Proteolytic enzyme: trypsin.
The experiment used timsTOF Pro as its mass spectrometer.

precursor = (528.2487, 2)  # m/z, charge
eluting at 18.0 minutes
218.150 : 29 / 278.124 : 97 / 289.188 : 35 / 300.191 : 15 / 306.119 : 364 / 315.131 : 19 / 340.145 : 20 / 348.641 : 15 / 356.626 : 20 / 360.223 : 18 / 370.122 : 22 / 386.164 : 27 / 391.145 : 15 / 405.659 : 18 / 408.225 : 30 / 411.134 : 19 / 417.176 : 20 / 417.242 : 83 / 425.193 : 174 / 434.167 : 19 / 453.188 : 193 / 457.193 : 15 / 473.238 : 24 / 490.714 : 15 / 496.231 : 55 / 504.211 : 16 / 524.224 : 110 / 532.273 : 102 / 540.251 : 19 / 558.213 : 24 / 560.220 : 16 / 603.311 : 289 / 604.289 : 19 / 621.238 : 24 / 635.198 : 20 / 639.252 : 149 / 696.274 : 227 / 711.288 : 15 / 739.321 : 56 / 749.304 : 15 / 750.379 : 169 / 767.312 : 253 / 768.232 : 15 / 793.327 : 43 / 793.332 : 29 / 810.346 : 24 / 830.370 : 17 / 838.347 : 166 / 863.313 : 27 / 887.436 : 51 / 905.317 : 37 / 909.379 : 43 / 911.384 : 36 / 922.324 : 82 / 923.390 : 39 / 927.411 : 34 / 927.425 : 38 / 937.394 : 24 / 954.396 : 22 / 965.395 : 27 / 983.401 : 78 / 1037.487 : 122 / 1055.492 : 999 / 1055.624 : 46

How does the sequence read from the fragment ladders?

The precursor m/z of 528.2487 at charge 2+ translates to a neutral mass of 1054.483 Da.

In the y series, reading runs from the C-terminus and begins at water plus a proton (19.018):
y2 218.150: +199.132 = tentatively A + K, order unknown
y3 289.188: +71.038 = A
y4 360.223: +71.035 = A
y5 417.242: +57.019 = G
y6 532.273: +115.031 = D
y7 603.311: +71.038 = A
y8 750.379: +147.068 = F
y9 887.436: +137.057 = H
MH+ minus the last y ion: 168.05 = unidentified residues

b ions in order from the N-terminus, measured from a proton (1.007):
b(n) 306.119: +305.112 = unidentified residues
b(n) 453.188: +147.069 = F
b(n) 524.224: +71.036 = A
b(n) 639.252: +115.028 = D
b(n) 696.274: +57.022 = G
b(n) 767.312: +71.038 = A
b(n) 838.347: +71.035 = A
b(n) 909.379: +71.032 = A
(MH+ - H2O) less the final b ion: 128.10 = K

Together the steps give <168.05>HFADGAAAK, with each open stretch written as its mass.

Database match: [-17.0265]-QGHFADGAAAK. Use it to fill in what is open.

168.05 = [-17.0265]-QG (calculated 168.053)
The whole peptide comes to 1054.483 Da, against 1054.483 measured.

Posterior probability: 99%
Peak identities: {"218.150": "y2", "278.124": "a3", "289.188": "y3", "306.119": "b3", "315.131": "internal ADGA", "348.641": "b7²⁺", "360.223": "y4", "417.242": "y5", "425.193": "a4", "453.188": "b4", "496.231": "a5", "524.224": "b5", "532.273": "y6", "603.311": "y7", "621.238": "b6-H2O", "639.252": "b6", "696.274": "b7", "749.304": "b8-H2O", "750.379": "y8", "767.312": "b8", "838.347": "b9", "887.436": "y9", "909.379": "b10", "927.425": "y10-NH3", "1055.492": "precursor"}